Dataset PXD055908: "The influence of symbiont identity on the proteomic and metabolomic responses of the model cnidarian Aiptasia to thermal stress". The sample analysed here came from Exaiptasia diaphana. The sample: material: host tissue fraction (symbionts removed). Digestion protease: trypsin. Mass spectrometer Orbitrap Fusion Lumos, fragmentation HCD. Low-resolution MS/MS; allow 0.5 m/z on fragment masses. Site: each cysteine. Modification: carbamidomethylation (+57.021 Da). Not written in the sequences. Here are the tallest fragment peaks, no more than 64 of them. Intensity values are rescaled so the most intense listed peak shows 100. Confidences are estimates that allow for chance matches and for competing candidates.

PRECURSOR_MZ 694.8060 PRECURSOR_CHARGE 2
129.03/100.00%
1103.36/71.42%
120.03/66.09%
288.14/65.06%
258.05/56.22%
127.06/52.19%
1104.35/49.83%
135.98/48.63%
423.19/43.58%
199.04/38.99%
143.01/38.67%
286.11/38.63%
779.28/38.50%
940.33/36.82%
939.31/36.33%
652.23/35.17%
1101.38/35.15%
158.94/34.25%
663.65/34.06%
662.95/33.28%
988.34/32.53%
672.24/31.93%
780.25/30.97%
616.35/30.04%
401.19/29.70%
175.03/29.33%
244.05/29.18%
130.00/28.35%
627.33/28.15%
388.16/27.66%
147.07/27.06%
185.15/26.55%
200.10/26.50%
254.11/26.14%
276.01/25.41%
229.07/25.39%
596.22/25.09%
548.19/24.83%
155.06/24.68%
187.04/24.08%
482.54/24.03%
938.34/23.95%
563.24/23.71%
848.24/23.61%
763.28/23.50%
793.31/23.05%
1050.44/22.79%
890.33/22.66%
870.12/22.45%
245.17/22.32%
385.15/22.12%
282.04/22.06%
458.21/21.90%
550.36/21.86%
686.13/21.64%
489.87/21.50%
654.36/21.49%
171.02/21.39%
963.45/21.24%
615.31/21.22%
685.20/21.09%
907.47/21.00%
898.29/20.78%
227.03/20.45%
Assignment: VWDYETGDFEK
Confidence: 99%
Calculated monoisotopic mass: 1387.5932 Da; Bonds covered: 5 of 10; Observed mass: 1387.597 Da; Residues the ladder does not order: V1-W2, Y4-D8
Ion assignments:
129.03/100.00% (y1-H2O)
1103.36/71.42% (y9)
120.03/66.09% (immonium F)
288.14/65.06% (n/a)
258.05/56.22% (a2)
127.06/52.19% (n/a)
1104.35/49.83% (y9 isotope)
135.98/48.63% (immonium Y)
423.19/43.58% (y3)
199.04/38.99% (n/a)
143.01/38.67% (n/a)
286.11/38.63% (b2)
779.28/38.50% (n/a)
940.33/36.82% (n/a)
939.31/36.33% (n/a)
652.23/35.17% (n/a)
1101.38/35.15% (n/a)
158.94/34.25% (immonium W)
663.65/34.06% (n/a)
662.95/33.28% (n/a)
988.34/32.53% (y8)
672.24/31.93% (n/a)
780.25/30.97% (n/a)
616.35/30.04% (n/a)
401.19/29.70% (b3)
175.03/29.33% (n/a)
244.05/29.18% (n/a)
130.00/28.35% (n/a)
627.33/28.15% (n/a)
388.16/27.66% (n/a)
147.07/27.06% (y1)
185.15/26.55% (n/a)
200.10/26.50% (n/a)
254.11/26.14% (n/a)
276.01/25.41% (y2)
229.07/25.39% (n/a)
596.22/25.09% (n/a)
548.19/24.83% (n/a)
155.06/24.68% (n/a)
187.04/24.08% (n/a)
482.54/24.03% (n/a)
938.34/23.95% (a8)
563.24/23.71% (n/a)
848.24/23.61% (n/a)
763.28/23.50% (n/a)
793.31/23.05% (n/a)
1050.44/22.79% (n/a)
890.33/22.66% (n/a)
870.12/22.45% (n/a)
245.17/22.32% (n/a)
385.15/22.12% (n/a)
282.04/22.06% (n/a)
458.21/21.90% (n/a)
550.36/21.86% (n/a)
686.13/21.64% (n/a)
489.87/21.50% (n/a)
654.36/21.49% (n/a)
171.02/21.39% (n/a)
963.45/21.24% (n/a)
615.31/21.22% (n/a)
685.20/21.09% (n/a)
907.47/21.00% (n/a)
898.29/20.78% (n/a)
227.03/20.45% (n/a)